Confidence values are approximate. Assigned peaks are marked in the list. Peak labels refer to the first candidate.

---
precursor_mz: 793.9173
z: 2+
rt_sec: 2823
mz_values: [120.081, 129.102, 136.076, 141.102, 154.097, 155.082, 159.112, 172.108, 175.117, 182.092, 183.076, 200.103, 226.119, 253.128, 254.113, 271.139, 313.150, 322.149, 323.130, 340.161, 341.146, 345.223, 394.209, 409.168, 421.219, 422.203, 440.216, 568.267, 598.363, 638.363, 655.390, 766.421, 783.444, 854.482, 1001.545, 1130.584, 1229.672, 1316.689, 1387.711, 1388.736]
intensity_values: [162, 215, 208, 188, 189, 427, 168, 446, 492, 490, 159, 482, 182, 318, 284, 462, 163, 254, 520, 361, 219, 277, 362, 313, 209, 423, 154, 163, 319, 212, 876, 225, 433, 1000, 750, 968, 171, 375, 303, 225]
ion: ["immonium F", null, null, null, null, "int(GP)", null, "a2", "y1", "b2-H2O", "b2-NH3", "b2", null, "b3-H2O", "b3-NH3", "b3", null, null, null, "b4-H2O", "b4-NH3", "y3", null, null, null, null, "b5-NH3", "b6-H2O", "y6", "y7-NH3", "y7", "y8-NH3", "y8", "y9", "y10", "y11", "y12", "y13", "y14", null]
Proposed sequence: QAASVEFAQGPGVGLR
Probability: 0.99
Molecular formula: C69H111N21O22
Precursor mass error: -0.8 ppm
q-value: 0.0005
Protein: Ubiquitin 3 binding protein But2 C-terminal domain-containing protein (AFUA_2G12680, Q4X0Q4)
Residues the ladder does not order: Q1-A2, P11-V13, G14-L15

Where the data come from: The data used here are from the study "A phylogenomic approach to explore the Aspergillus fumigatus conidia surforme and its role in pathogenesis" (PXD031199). Digestion enzyme: trypsin. MS used: Q Exactive HF.